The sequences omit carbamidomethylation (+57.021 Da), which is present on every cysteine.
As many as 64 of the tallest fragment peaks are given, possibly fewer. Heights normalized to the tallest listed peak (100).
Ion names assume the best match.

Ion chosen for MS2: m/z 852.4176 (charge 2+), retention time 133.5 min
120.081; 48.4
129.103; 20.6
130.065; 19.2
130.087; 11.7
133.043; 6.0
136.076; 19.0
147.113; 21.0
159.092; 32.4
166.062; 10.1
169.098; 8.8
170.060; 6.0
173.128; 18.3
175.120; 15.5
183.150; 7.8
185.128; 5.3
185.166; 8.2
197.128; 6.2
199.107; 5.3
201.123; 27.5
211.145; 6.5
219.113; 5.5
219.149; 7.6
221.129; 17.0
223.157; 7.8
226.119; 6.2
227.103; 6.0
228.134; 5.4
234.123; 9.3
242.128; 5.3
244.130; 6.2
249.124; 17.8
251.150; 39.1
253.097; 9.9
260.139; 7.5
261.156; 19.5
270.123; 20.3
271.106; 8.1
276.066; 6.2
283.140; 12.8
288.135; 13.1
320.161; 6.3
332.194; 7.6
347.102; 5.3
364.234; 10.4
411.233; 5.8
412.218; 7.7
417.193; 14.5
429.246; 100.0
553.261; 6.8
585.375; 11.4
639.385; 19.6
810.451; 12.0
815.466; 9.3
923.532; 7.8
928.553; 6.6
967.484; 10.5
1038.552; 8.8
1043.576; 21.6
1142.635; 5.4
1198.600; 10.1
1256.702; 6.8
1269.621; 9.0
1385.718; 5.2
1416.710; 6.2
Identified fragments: 147.113 y1 +K, 261.156 y2 +N, 332.194 y3 +A, 429.246 y4 +P, 639.385 y6 +PL, 810.451 y8 +GN, 923.532 y9 +L, 1038.552 y10 +D, 1198.600 y11 +C, 1269.621 y12 +A, 1416.710 y13 +F, 288.135 b2 +WT, 129.103 y1-H2O, 130.087 y1-NH3, 244.130 y2-NH3, 411.233 y4-H2O, 412.218 y4-NH3, 270.123 b2-H2O, 417.193 b3-H2O, 260.139 a2, 169.098 int. PA, 183.150 int. PL-CO, 211.145 int. PL, 219.113 int. FA, 276.066 int. CD, 283.140 int. PAN, 347.102 int. ACD, 120.081 imm(F), 133.043 imm(C(cam)), 159.092 imm(W)
What it could be:
1) WTFACDLGNPLPANK (confidence 99%)
Formula: C77H114N20O22S
Backbone bonds with an ion: 11 of 14
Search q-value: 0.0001
Taxon: Caenorhabditis elegans
Neutral mass: 1702.821 Da
Residues the ladder does not order: W1-T2, G8-N9, P10-L11
Likely co-fragmented peptide: TFAENVDLTEPILSR (2+), giving 175.120 y1, 249.124 b2, 320.161 b3, 585.375 y5, 815.466 y7, 928.553 y8, 1043.576 y9

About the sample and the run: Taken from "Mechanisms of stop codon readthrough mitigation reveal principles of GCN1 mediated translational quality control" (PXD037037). Organisms in this study: Caenorhabditis elegans and Homo sapiens. The peptides come from proteins digested with trypsin. Recorded with HCD fragmentation (instrument: Q Exactive HF).